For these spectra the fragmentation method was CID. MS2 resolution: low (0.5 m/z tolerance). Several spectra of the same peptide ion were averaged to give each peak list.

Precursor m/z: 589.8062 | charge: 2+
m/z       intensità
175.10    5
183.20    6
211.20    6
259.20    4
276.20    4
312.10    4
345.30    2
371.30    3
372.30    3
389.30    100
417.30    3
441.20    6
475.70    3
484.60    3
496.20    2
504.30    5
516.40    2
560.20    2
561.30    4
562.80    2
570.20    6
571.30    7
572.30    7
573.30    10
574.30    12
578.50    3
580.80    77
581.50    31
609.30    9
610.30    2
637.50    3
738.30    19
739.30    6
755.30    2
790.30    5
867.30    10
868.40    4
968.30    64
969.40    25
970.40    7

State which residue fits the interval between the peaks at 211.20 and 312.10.
The two peaks differ by 100.90; this matches threonine (T), residue mass 101.05.

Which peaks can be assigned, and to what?
y1 175.10, y2 276.20, y3 389.30, y4 504.30, y6 738.30, y7 867.30, y8 968.30, b2 211.20, b3 312.10, b4 441.20, b7 790.30, y2-NH3 259.20, y3-H2O 371.30, y5-H2O 573.30, y5-NH3 574.30, b5-H2O 570.20, a2 183.20, parent-H2O²⁺ 580.80, y6 iso1 739.30, y7 iso1 868.40, y8 iso1 969.40

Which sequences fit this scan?
- PITEFSDITR (confidence 99%)

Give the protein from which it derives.
Lamina-associated polypeptide 2, isoform beta (Tmpo, Q62733), residues 309 to 318.

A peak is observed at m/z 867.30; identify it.
Peak at m/z 867.30, assigned y7: the last 7 residues (EFSDITR), charge 1+.

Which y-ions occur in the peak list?
y1, y2, y3, y4, y6, y7 and y8.

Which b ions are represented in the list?
b2, b3, b4 and b7.